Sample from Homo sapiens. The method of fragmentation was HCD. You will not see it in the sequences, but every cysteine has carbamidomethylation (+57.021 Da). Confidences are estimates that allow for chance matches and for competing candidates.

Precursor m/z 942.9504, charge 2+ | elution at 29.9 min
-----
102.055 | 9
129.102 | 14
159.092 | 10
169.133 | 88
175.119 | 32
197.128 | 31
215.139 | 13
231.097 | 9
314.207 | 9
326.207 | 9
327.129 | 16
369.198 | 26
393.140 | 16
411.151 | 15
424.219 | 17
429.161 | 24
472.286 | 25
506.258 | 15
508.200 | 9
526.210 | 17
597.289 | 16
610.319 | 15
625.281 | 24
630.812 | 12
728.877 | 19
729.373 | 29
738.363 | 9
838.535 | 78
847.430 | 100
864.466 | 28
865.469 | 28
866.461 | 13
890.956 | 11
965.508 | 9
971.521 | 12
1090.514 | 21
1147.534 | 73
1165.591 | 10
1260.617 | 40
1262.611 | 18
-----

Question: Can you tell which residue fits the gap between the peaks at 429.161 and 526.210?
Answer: The difference is 97.049, which corresponds to proline (P), residue mass 97.053.

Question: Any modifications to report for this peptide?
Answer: Yes, cyclisation to pyroglutamate on the N-terminus.

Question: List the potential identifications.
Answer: (-17.03)-QSTEPVLGGGEPPFHGHR (prob. 99%)

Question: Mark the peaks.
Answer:
- 175.119: y1
- 369.198: y3
- 506.258: y4
- 847.430: y7
- 1090.514: y10
- 1147.534: y11
- 1260.617: y12
- 630.812: y12++
- 728.877: y14++
- 429.161: b4
- 526.210: b5
- 625.281: b6
- 738.363: b7
- 411.151: b4-H2O
- 508.200: b5-H2O
- 597.289: a6
- 169.133: internal PV-CO
- 197.128: internal PV
- 231.097: internal TE
- 102.055: imm. E
- 729.373: y14++ iso1
Probable co-eluting peptide: LSSWDQAETPGHTPSLR [z=2] - y4 472.286, y8 864.466, y9 965.508, y11 1165.591